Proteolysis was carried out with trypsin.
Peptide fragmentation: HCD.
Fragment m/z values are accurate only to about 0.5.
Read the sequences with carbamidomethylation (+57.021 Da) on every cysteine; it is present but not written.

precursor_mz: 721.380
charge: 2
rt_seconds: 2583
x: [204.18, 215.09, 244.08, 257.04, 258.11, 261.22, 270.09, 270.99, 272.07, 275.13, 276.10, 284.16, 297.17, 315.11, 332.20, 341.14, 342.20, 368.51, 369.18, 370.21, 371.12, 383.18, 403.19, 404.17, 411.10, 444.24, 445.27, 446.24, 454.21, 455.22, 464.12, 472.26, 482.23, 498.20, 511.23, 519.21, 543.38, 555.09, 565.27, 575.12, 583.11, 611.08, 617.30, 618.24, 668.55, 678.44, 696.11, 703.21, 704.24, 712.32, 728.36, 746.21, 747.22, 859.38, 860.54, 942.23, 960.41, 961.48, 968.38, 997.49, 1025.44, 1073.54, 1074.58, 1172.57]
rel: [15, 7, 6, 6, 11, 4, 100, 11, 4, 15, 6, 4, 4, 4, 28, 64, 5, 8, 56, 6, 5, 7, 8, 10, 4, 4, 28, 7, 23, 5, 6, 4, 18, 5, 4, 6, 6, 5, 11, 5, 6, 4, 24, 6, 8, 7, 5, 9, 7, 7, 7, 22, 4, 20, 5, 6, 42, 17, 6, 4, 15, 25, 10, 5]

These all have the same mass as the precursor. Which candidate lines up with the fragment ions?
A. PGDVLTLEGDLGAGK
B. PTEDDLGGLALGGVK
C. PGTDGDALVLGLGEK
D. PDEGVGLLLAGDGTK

PGDVLTLEGDLGAGK, option A.

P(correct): 99%
Peaks accounted for: y2 = 204.18; y3-H2O = 257.04; y3-NH3 = 258.11; b3 = 270.09; y3 = 275.13; y4-NH3 = 315.11; y4 = 332.20; a4 = 341.14; b4 = 369.18; b4 isotope = 370.21; y5 = 445.27; y5 isotope = 446.24; a5 = 454.21; b5 = 482.23; b6-H2O = 565.27; y7 = 617.30; y7 isotope = 618.24; b7-H2O = 678.44; precursor-H2O++ = 712.32; y8-H2O = 728.36; y8 = 746.21; y8 isotope = 747.22; y9 = 859.38; y9 isotope = 860.54; y10 = 960.41; y10 isotope = 961.48; b10 = 997.49; y11 = 1073.54; y11 isotope = 1074.58; y12 = 1172.57